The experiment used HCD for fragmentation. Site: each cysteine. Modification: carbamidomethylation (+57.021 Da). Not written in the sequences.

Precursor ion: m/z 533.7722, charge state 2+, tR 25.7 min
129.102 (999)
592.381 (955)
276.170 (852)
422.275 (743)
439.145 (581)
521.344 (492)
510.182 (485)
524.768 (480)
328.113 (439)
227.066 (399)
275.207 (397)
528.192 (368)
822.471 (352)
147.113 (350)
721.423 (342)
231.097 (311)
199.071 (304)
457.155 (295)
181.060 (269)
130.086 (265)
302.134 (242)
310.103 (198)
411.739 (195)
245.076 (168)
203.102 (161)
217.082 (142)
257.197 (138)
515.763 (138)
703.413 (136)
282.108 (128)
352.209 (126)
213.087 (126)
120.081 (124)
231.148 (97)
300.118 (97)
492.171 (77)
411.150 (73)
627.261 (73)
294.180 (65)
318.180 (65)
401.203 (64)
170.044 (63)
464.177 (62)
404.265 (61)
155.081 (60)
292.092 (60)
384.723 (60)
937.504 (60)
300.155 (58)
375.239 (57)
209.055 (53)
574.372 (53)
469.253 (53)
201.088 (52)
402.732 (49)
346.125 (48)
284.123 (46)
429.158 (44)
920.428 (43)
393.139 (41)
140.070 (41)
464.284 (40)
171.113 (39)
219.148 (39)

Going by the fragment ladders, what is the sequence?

Charge 2+ and m/z 533.7722 put the neutral mass of the precursor at 1065.530 Da.

y ions: C-terminus first, starting mass water plus a proton (19.018):
y1 147.113: +128.095 = K
y2 275.207: +128.094 = K
y3 422.275: +147.068 = F
y4 521.344: +99.069 = V
y5 592.381: +71.037 = A
y6 721.423: +129.042 = E
y7 822.471: +101.048 = T
y8 937.504: +115.033 = D
From the last y ion up to MH+: 129.03 = E

The b-ion series, read from the N-terminus, with a start of 1.007 (one proton):
b2 245.076: +244.069 = a gap that may be D + E, or M(+15.99) + P (this step gives no order)
b3 346.125: +101.049 = T
b ion 920.428: +574.303 = an open gap
Final b -> MH+ less water: 128.10 = K

Assigned peptide EDTEAVFKK, theoretical mass 1065.534 Da.

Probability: 99%
Peaks accounted for:
mz,ion
120.081,immonium F
129.102,y1-18
130.086,y1-17
147.113,y1
171.113,AV internal
201.088,EA internal
203.102,TE-28 internal
213.087,TE-18 internal
217.082,a2
227.066,b2-18
231.097,TE internal
245.076,b2
257.197,y2-18
275.207,y2
276.170,FK internal
284.123,TEA-18 internal
300.155,EAV internal
302.134,TEA internal
318.180,AVF internal
328.113,b3-18
346.125,b3
352.209,y6-18(2+)
375.239,VFK internal
401.203,TEAV internal
402.732,y7-18(2+)
404.265,y3-18
411.739,y7(2+)
422.275,y3
457.155,b4-18
469.253,y8(2+)
521.344,y4
524.768,precursor-18(2+)
528.192,b5-18
592.381,y5
627.261,b6-18
703.413,y6-18
721.423,y6
822.471,y7
920.428,b8
937.504,y8